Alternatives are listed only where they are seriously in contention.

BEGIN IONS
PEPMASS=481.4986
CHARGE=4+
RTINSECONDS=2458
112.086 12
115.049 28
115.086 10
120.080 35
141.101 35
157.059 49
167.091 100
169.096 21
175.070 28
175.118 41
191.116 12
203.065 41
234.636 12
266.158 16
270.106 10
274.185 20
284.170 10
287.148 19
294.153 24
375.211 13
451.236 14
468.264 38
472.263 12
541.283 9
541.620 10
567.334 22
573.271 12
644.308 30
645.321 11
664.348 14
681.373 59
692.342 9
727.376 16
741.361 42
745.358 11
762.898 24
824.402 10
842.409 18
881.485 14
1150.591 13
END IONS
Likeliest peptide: SDVPAFRPGDTVNVH[Carbamidomethyl]VR
Reliability: 0.90
Modified residues: carbamidomethylation on H15
Theoretical neutral mass: 1921.9759 Da
Matched intensity: 61%
Cleavages seen: 11 of 16
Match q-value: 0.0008
From protein: Large ribosomal subunit protein bL19 (rplS, P0A477)
Protein's organism: Streptomyces coelicolor
Precursor neutral mass: 1921.965 Da
Stretches of unproven order: S1-D2, F6-R7, P8-D10, T11-V12
Assigned peaks:
| m/z | ion |
|---|---|
| 681.37 | y5 |
| 203.07 | b2 |
| 175.12 | y1 |
| 468.26 | y3 |
| 120.08 | Imm-F |
| 141.10 | int(PA-CO) |
| 175.07 | a2 |
| 762.90 | y13²⁺ |
| 294.15 | int(VH[Carbamidomethyl]) |
| 567.33 | y4 |
| 169.10 | int(PA) |
| 274.19 | y2 |
| 266.16 | int(VH[Carbamidomethyl]-CO) |
| 727.38 | y12²⁺ |
| 451.24 | y3-NH3 |
| 664.35 | y5-NH3 |
| 881.49 | y7 |
| 1150.59 | y10 |
| 375.21 | int(AFR) |
| 472.26 | int(PAFR) |
| 112.09 | Imm-R-NH3 |
| 234.64 | y3²⁺ |
| 270.11 | int(PGD) |
| 284.17 | y4²⁺ |
| 541.62 | y14³⁺ 13C |
| 541.28 | y14³⁺ |

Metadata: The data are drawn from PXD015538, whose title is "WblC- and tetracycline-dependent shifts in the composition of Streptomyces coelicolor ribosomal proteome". Sample organism: Streptomyces coelicolor A3(2). The digest was prepared with trypsin. Mass spectrometer Q Exactive, fragmentation HCD.